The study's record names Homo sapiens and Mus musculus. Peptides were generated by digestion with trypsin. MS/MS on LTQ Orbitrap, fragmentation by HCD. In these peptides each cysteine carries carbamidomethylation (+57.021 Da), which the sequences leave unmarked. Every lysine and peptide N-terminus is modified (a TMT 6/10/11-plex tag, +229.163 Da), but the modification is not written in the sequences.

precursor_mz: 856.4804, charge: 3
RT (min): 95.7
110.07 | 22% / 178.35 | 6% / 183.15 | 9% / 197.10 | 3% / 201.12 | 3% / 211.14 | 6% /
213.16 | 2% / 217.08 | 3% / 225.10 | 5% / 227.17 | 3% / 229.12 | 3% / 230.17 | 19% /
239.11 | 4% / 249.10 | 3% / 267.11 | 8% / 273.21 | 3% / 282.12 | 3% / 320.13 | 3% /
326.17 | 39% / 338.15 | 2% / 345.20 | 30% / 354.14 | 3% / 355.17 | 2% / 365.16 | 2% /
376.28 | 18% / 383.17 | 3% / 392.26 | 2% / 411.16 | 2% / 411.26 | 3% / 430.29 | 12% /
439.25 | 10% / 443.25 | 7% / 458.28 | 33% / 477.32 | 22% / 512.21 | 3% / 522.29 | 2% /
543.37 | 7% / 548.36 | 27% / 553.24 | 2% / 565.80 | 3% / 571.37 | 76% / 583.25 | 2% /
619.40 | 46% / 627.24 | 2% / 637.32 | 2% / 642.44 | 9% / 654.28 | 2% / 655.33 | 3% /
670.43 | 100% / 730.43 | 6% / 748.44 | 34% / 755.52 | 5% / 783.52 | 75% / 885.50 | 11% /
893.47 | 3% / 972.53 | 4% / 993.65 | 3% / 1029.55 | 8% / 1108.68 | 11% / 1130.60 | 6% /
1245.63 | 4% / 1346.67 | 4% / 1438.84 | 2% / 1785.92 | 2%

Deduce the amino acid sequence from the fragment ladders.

A neutral mass of 2566.419 Da follows from the precursor at m/z 856.4804 with charge 3+.

y ions: C-terminus first, starting mass water plus a proton (19.018):
y1 376.28: +357.26 = K(+229.16)
y2 477.32: +101.04 = T
y3 548.36: +71.04 = A
y4 619.40: +71.04 = A
y5 748.44: +129.04 = E
y6 885.50: +137.06 = H
y7 972.53: +87.03 = S
y8 1029.55: +57.02 = G
y9 1130.60: +101.05 = T
y10 1245.63: +115.03 = D
y11 1346.67: +101.04 = T
Gap between the last y ion and the whole peptide (MH+): 1220.76 = unidentified residues

b-ion ladder, read starting at the N-terminus, from a single proton (1.007):
b1 345.20: +344.19 = D with the terminal +229.16
b2 458.28: +113.08 = L/I
b3 571.37: +113.09 = L/I
b4 670.43: +99.06 = V
b5 783.52: +113.09 = L/I
b7 993.65: +210.13 = a gap that may be L/I + P (this step gives no order)
b8 1108.68: +115.03 = D

Given the precursor mass, the b ion at 1108.68 and the y ion at 1346.67 break bonds that are 113.08 apart: L/I

Together the steps give DLLVL[210.13 Da]DLTDTGSHEAATK, with each open stretch written as its mass. L stands for leucine or isoleucine, which have the same mass.

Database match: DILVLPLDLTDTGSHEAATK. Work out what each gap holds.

210.13: PL, 210.137 by calculation
Calculated mass 2566.426 Da; observed 2566.419 Da.

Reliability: very high, 99%
Annotated peaks:
- 110.07: H immonium
- 183.15: internal LP-CO
- 197.10: internal SH-CO
- 201.12: internal LD-CO
- 211.14: internal LP
- 213.16: internal LV
- 217.08: internal TD
- 225.10: internal SH
- 227.17: internal IL
- 229.12: internal LD
- 230.17: intact tag
- 239.11: internal HE-CO
- 249.10: internal HE-H2O
- 267.11: internal HE
- 282.12: internal GSH
- 320.13: internal HEA-H2O
- 326.17: internal PLD
- 338.15: internal HEA
- 345.20: b1
- 354.14: internal SHE
- 376.28: y1
- 383.17: internal TGSH
- 411.16: internal GSHE
- 430.29: a2
- 439.25: internal LPLD
- 443.25: y6^2
- 458.28: b2
- 477.32: y2
- 543.37: a3
- 548.36: y3
- 565.80: y9^2
- 571.37: b3
- 619.40: y4
- 642.44: a4
- 655.33: internal PLDLTD
- 670.43: b4
- 730.43: y5-H2O
- 748.44: y5
- 755.52: a5
- 783.52: b5
- 885.50: y6
- 972.53: y7
- 993.65: b7
- 1029.55: y8
- 1108.68: b8
- 1130.60: y9
- 1245.63: y10
- 1346.67: y11